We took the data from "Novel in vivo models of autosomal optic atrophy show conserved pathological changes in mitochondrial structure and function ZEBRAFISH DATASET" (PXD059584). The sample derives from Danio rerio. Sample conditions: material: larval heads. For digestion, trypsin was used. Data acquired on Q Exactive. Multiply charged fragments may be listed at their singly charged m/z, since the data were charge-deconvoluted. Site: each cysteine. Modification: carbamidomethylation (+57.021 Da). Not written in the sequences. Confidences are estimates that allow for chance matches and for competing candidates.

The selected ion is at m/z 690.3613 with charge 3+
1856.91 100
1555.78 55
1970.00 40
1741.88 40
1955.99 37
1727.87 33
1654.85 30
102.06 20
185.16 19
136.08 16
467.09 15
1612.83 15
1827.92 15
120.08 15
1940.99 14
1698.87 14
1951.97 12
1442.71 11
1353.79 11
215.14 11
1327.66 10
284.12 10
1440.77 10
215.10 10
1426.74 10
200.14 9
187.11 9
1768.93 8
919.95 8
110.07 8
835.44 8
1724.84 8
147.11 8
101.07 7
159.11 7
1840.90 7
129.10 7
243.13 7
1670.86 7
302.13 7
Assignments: y1 +K = 147.11; y11 = 1426.74; y13 +LD = 1654.85; b3 +EAT = 302.13; b12 = 1327.66; y1-H2O = 129.10; b3-H2O = 284.12; b15-H2O = 1741.88; a1 = 102.06; immonium H = 110.07; immonium Y = 136.08
Match: EATLLDDVAVHYYRLYK, 90%
Precursor mass error: -0.4 ppm | Protein match: FERM domain-containing protein 6 (frmd6, Q503U6) | Protein's organism: Danio rerio | Residues whose order the peaks leave open: E1-T3, L5-D6, D7-Y12, Y13-Y16